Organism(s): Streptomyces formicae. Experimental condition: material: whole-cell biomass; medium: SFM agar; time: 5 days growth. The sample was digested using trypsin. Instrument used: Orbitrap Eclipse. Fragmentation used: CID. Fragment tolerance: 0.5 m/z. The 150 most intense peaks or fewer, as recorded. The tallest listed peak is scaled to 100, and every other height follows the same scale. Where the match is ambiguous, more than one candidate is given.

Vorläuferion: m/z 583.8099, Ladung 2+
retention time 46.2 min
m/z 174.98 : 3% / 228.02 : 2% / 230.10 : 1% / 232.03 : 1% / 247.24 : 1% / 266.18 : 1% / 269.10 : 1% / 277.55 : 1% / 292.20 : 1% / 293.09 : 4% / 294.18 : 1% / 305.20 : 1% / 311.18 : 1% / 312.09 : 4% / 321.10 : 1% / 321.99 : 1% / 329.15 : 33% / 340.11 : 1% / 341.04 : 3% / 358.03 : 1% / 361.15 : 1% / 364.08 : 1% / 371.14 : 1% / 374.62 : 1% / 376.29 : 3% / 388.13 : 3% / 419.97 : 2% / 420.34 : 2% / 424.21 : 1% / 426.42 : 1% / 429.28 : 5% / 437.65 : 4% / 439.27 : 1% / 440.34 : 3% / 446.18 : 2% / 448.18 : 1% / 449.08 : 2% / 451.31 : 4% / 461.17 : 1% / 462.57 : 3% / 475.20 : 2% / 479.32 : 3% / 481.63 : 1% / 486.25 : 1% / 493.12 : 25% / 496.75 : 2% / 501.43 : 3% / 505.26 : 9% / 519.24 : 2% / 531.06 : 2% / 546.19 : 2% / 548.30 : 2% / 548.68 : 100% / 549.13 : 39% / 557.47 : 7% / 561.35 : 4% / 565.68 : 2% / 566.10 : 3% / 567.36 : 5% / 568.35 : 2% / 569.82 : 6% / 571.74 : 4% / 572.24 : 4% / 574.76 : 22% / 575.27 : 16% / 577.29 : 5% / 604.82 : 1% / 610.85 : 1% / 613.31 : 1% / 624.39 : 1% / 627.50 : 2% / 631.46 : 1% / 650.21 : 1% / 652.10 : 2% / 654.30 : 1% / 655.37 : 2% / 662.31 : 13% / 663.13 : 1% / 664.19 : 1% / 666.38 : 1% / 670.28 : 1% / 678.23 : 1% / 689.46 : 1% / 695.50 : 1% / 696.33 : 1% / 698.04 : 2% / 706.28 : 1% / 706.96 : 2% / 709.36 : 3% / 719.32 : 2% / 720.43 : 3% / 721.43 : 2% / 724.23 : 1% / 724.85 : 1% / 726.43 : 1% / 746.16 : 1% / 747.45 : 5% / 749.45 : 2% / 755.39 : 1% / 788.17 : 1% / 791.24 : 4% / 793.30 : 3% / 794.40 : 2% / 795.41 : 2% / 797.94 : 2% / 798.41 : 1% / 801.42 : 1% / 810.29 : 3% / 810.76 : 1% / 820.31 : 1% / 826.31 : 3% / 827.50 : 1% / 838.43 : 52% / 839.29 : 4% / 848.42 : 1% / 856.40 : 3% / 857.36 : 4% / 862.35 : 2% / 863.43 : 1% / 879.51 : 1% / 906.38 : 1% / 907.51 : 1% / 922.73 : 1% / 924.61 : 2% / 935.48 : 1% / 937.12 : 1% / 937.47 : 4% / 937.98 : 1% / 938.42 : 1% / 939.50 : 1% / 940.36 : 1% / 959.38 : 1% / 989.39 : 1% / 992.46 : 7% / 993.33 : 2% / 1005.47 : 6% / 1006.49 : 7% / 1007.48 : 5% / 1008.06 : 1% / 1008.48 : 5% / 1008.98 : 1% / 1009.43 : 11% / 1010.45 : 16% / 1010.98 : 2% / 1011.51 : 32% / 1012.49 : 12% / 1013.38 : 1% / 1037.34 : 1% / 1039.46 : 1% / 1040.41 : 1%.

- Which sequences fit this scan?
  (+304.21)-AEFGEPGR
Estimated probability: 99%
Other contenders: -

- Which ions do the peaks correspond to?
  y3-NH3 312.09
y3 329.15
b1 376.29
b2 505.26
p-H2O++ 574.76
y6 662.31
y6 M+1 663.13
b4 709.36
b5 838.43
b5 M+1 839.29
b7 992.46
b7 M+1 993.33

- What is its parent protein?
  Stomatin/prohibitin-family membrane protease subunit (KY5_1624c, A0A291Q4X7), residues 288 to 295.

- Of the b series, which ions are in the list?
  b1, b2, b4, b5 and b7.

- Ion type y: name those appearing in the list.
  y3 and y6.

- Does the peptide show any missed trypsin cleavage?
  No missed sites.